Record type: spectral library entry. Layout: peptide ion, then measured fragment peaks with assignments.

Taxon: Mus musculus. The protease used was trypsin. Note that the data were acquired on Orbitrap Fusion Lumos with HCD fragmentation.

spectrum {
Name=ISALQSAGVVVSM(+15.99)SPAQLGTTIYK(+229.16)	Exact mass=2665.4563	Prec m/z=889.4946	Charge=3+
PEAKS
157.097 51 <internal GV>
169.097 61 <internal PA>
178.202 538
183.113 168 <b2-18>
185.092 50 <internal SP>
186.124 88
201.124 53 <b2>
224.103 48
230.170 448 <intact tag>
235.074 100 <internal SM(+15.99)>
238.119 59 <internal SPA-18>
242.150 161 <internal LQ>
254.150 288 <b3-18>
256.129 46 <internal SPA>
258.108 47
272.161 152 <b3>
297.156 318 <internal PAQ>
301.208 46
311.172 47
313.187 48 <internal ALQ>
315.166 58 <internal SAGV>
322.106 61 <internal SM(+15.99)S>
365.181 53
376.276 704 <y1>
384.188 81 <internal SPAQ>
394.209 46
400.219 81 <internal SALQ>
405.227 59
405.728 66
412.219 68
426.198 52
475.345 65
487.251 45
489.360 53
501.287 46
513.302 62 <b5>
539.339 1000 <y2>
590.407 46
599.371 63
639.341 65
652.423 274 <y3>
686.439 292
728.396 49 <b8>
743.866 45
752.424 60
753.470 216 <y4>
785.507 72
809.447 68 <b9-18>
815.409 170
827.459 68 <b9>
854.518 154 <y5>
893.528 121 <y6-18>
911.539 577 <y6>
923.537 54
929.494 46
930.581 122
994.572 58
1006.613 64 <y7-18>
1024.621 167 <y7>
1025.625 178 <y7 13C>
1135.661 60 <y8-17>
1157.112 46
1320.775 68 <y10>
1321.772 70 <y10 13C>
}
Confidence: confident

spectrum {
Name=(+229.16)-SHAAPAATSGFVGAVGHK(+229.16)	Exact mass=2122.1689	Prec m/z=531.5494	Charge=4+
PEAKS
120.081 170 <imm. F>
136.076 35
141.102 222 <internal AP-28>
169.097 252 <internal AP>
171.076 38
178.201 176
195.088 35 <internal GH>
213.637 292
227.634 483 <b2^2+>
228.098 62
230.170 305 <intact tag>
240.134 180 <internal AAP>
249.156 58
257.171 116 <y2^2+>
263.153 394 <b3^2+>
284.674 57
285.682 156 <y3^2+>
292.129 94 <internal SGF>
298.671 350 <b4^2+>
317.202 136 <b1>
323.172 69
335.216 66 <y4^2+>
347.198 91 <b5^2+>
365.182 48
370.735 56 <y5^2+>
376.276 565 <y1>
382.717 115 <b6^2+>
391.198 38 <internal SGFV>
399.245 144 <y6^2+>
418.235 48 <b7^2+>
426.266 135 <a2>
436.251 76 <b2-18>
444.221 37
448.779 100 <y7^2+>
454.261 815 <b2>
497.303 149 <a3>
500.763 45
513.335 313 <y2>
519.257 41
522.814 40
525.299 792 <b3>
551.326 41
568.341 139 <a4>
570.356 912 <y3>
594.341 78 <y10^2+>
594.843 82 <y10^2+ 13C>
596.336 1000 <b4>
632.304 40
644.865 50 <y11^2+>
645.366 66 <y11^2+ 13C>
669.425 322 <y4>
680.383 40 <y12^2+>
680.884 63 <y12^2+ 13C>
716.403 54
740.462 125 <y5>
764.426 59 <b6>
797.483 691 <y6>
896.551 196 <y7>
907.564 39
1044.620 47
1100.640 41 <y9>
1101.644 61
1187.673 43 <y10>
1188.675 58 <y10 13C>
}
Confidence: confident

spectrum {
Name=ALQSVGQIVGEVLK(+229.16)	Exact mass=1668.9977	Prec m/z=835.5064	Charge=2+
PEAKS
120.081 131
136.076 89
157.133 190 <a2>
159.113 73
175.119 56
178.199 419
178.206 438
179.048 159
185.128 162 <b2>
186.087 165
198.087 207
215.139 55
216.098 59
230.170 487 <intact tag>
240.134 92
242.150 106
280.096 131
285.156 86 <internal VGQ>
286.139 74 <internal VGE>
297.156 180
299.171 88 <internal GQI>
313.187 170 <b3>
353.219 102
355.161 72
358.228 59
368.193 65
372.188 74 <internal QSVG>
376.276 1000 <y1>
382.209 237 <b4-18>
396.225 54
400.219 61 <b4>
473.329 179
475.343 75
481.277 98 <b5-18>
489.360 469 <y2>
526.801 141
572.362 63
576.391 66
588.429 261 <y3>
593.829 95
600.356 317
699.460 67 <y4-18>
717.471 120 <y4>
754.430 250
774.493 667 <y5>
839.520 65
867.514 159
872.528 94
873.561 614 <y6>
986.645 218 <y7>
987.648 248 <y7 13C>
995.574 95
1001.570 66
1052.594 335
1104.526 54
1115.706 74
1137.686 67
1155.703 66
1165.682 81
1171.726 226 <y9>
1172.729 458
1186.654 101
1271.800 91
1358.828 107
}
Confidence: confident

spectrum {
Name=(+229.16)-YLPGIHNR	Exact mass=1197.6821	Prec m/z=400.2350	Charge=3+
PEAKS
120.081 39
136.076 77 <imm. Y>
155.082 44 <internal PG>
158.092 44 <y1-17>
173.150 29
175.119 229 <y1>
176.160 28
178.199 56
178.205 81
183.123 25
183.149 134 <internal LP-28>
188.160 37
207.088 29
211.144 45 <internal LP>
213.614 166 <y3^2+>
220.119 28
221.103 40
230.170 873 <intact tag>
249.098 52
251.150 33 <internal IH>
252.109 123 <internal HN>
255.109 53
269.136 25
270.120 35
272.136 165 <y2-17>
289.162 213 <y2>
290.161 48
308.172 69 <internal GIH>
331.218 40
365.239 383 <a1>
374.157 32
376.276 310
391.184 35
392.168 37
392.250 25
393.234 1000 <b1>
409.194 110 <y3-17>
426.221 344 <y3>
444.302 37
455.318 27
463.308 36
475.344 34
477.323 69
478.323 181 <a2>
489.360 67
490.363 81
506.318 655 <b2>
534.345 54
539.305 69 <y4>
579.300 38 <y5-17>
586.359 38
588.428 53
589.432 95
596.327 225 <y5>
603.370 58 <b3>
607.365 62
632.397 51 <a4>
660.392 253 <b4>
676.354 25 <y6-17>
685.427 31
693.379 98 <y6>
702.515 30
745.480 27
855.532 39
}
Confidence: confident